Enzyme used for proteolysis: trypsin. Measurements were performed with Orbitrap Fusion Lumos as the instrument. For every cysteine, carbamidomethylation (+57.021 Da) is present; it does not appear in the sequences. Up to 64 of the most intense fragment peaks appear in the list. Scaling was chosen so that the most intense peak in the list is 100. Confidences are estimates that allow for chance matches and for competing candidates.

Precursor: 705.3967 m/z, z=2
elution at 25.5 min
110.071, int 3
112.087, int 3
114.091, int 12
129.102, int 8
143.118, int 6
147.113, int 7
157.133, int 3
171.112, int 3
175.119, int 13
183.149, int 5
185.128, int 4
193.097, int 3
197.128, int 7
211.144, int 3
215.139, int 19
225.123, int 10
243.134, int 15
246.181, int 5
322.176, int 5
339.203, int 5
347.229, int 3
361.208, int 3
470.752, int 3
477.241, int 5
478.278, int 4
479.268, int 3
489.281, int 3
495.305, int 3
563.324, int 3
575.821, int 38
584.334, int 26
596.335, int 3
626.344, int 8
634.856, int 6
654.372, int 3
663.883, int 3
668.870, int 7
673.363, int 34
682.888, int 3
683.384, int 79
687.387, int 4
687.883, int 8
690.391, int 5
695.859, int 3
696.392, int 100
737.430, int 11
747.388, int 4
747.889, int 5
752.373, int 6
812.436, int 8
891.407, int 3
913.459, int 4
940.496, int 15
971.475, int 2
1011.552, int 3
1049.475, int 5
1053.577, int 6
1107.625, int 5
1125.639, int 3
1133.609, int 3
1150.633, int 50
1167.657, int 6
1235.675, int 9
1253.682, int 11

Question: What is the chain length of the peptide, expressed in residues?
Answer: 13 residues.

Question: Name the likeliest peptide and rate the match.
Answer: (+42.01)-VTPIQRPVGSTGR
Match confidence: 85%
Could also be: something unlisted 15%

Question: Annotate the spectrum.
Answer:
prec-H2O++: 696.392
y11-NH3: 1150.633
y11-NH3++: 575.821
y7: 673.363
y11++: 584.334
a2: 215.139
b2: 243.134
y9-NH3: 940.496
y1: 175.119
a1: 114.091
b6: 737.430
b2-H2O: 225.123
b12: 1235.675
y8-NH3: 812.436
y12-NH3++: 626.344
int PV: 197.128
y12++: 634.856
y11: 1167.657
y10-NH3: 1053.577
int PIQ: 339.203
int PI-CO: 183.149
b3-H2O: 322.176
y5: 477.241
int PI: 211.144
b5-H2O: 563.324
y9-NH3++: 470.752
int PIQR: 495.305
Imm-R-NH3: 112.087
y9++: 479.268